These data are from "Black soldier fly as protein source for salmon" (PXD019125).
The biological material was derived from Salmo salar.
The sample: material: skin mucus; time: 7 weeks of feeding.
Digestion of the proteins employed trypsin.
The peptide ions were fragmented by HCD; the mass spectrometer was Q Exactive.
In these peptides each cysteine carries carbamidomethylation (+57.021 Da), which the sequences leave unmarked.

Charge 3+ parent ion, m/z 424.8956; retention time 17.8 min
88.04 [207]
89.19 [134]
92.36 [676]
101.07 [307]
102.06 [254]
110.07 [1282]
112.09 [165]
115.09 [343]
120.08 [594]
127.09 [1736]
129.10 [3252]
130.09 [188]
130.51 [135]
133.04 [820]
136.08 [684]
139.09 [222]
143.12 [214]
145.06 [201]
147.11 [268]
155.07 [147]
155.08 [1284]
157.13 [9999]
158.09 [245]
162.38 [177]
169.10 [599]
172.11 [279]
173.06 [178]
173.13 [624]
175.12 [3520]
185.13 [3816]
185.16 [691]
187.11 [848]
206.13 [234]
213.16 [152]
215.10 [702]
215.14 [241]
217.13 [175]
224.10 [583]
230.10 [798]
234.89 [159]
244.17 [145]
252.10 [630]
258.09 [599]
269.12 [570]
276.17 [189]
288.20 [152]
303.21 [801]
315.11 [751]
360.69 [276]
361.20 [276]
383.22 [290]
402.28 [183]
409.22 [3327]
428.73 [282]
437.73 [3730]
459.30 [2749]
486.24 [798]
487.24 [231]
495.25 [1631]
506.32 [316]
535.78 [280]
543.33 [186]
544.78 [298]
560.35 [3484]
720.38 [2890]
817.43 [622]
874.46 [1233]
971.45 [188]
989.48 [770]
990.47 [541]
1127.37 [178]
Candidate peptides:
  ALVDGPCTGVKR	secure, 99%
Molecular formula: C53H93N17O17S | Intensity explained: 76% | Bond coverage: 10 of 11 | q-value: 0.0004 | Observed mass: 1271.665 Da | Stretches of unproven order: A1-L2
Peak assignments:
- 88.04: imm. D
- 112.09: imm. R-NH3
- 127.09: internal GP-CO
- 133.04: imm. C(cam)
- 145.06: internal DG-CO
- 155.08: internal GP
- 157.13: a2
- 158.09: y1-NH3
- 173.06: internal DG
- 175.12: y1
- 185.13: b2
- 185.16: internal LV-CO
- 187.11: internal VD-CO
- 213.16: internal LV
- 215.10: internal VD
- 230.10: internal PC-CO
- 258.09: internal PC
- 303.21: y2
- 315.11: internal GPC
- 360.69: y6++
- 402.28: y3
- 409.22: y7++
- 428.73: y8-H2O++
- 437.73: y8++
- 459.30: y4
- 486.24: y9-H2O++
- 495.25: y9++
- 535.78: y10-H2O++
- 543.33: y5-NH3
- 544.78: y10++
- 560.35: y5
- 720.38: y6
- 817.43: y7
- 874.46: y8
- 989.48: y9